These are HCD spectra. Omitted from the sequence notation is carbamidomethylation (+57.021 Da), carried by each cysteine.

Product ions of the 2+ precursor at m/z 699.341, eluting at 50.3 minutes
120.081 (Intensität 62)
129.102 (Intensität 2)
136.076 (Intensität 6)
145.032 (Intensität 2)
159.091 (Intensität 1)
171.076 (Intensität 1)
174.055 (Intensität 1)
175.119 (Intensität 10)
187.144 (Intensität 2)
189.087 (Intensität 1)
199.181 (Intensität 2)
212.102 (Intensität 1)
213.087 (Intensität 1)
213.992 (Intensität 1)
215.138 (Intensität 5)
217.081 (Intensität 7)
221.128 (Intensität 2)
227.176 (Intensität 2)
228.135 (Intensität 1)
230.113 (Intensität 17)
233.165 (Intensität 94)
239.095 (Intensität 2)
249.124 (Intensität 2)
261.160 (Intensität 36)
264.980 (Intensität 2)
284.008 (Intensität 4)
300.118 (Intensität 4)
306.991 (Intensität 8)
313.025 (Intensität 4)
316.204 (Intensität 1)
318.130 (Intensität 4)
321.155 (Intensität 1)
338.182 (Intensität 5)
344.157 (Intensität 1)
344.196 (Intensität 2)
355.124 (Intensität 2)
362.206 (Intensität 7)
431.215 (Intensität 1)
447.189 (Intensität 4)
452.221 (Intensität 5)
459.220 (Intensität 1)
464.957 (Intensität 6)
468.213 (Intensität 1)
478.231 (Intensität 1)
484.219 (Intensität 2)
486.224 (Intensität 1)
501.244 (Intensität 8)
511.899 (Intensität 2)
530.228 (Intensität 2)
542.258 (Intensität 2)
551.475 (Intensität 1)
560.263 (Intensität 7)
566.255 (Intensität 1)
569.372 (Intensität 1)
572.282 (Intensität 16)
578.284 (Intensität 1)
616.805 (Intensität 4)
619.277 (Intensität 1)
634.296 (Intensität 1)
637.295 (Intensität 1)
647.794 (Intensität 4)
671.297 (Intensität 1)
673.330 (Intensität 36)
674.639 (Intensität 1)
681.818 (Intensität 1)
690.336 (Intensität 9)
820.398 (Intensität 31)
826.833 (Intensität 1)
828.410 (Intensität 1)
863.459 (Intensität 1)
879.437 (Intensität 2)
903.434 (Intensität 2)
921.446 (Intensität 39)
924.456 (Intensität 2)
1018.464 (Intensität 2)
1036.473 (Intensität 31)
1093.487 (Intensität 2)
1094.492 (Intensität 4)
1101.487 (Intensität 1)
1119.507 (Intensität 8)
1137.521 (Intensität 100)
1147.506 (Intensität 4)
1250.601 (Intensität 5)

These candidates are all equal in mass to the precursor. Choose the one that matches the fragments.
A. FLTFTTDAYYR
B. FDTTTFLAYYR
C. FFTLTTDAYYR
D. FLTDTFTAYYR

(D)
Count the b and y ions that match: 10 for A, 6 for B, 6 for C and 13 for D.

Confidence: confident
Fragment matches:
y9: 1137.521
a2: 233.165
immonium F: 120.081
y7: 921.446
b2: 261.160
y5: 673.330
y6: 820.398
y8: 1036.473
y4: 572.282
y1: 175.119
prec-H2O++: 690.336
y9-H2O: 1119.507
y3: 501.244
TD internal: 217.081
b3: 362.206
immonium Y: 136.076
y2: 338.182
LT internal: 215.138
y10: 1250.601
y7-H2O++: 452.221
TDT-H2O internal: 300.118
y10-H2O++: 616.805
TDT internal: 318.130
TF internal: 249.124
y8-H2O: 1018.464
LT-CO internal: 187.144
b3-H2O: 344.196
y7-H2O: 903.434
y3-NH3: 484.219
TF-CO internal: 221.128
y2-NH3: 321.155
b5: 578.284
b4-H2O: 459.220
TD-CO internal: 189.087
LTDT internal: 431.215